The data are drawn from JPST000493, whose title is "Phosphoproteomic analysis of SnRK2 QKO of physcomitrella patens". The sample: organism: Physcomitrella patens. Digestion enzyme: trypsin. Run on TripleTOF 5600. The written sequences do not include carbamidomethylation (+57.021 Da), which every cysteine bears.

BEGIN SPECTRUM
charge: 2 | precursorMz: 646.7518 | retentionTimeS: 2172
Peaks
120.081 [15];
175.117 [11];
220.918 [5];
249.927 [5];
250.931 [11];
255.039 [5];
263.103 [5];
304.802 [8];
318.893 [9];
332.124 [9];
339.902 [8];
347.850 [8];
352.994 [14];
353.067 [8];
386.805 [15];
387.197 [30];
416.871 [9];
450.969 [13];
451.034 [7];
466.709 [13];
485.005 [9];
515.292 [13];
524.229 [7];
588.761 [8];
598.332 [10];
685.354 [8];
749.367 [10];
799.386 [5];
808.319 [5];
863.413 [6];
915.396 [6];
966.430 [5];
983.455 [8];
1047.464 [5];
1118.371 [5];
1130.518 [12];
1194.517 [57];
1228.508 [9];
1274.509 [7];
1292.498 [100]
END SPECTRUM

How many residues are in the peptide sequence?
The peptide is 10 residues long.

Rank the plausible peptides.
FDS[Phospho]NSM[Oxidation]KPDR (prob. 98%)

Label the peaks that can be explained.
1292.498 precursor
387.197 y_3
120.081 imm F
515.292 y_4
466.709 y_8-H3PO4^2+
175.117 y_1
749.367 y_6
598.332 y_5-CH4SO
332.124 b_3-H3PO4
524.229 y_9-H3PO4^2+
863.413 y_7
1118.371 b_9
263.103 b_2
1047.464 y_9-H3PO4
808.319 b_7-H3PO4

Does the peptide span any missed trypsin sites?
No, none.

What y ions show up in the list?
y1, y3, y4, y6 and y7.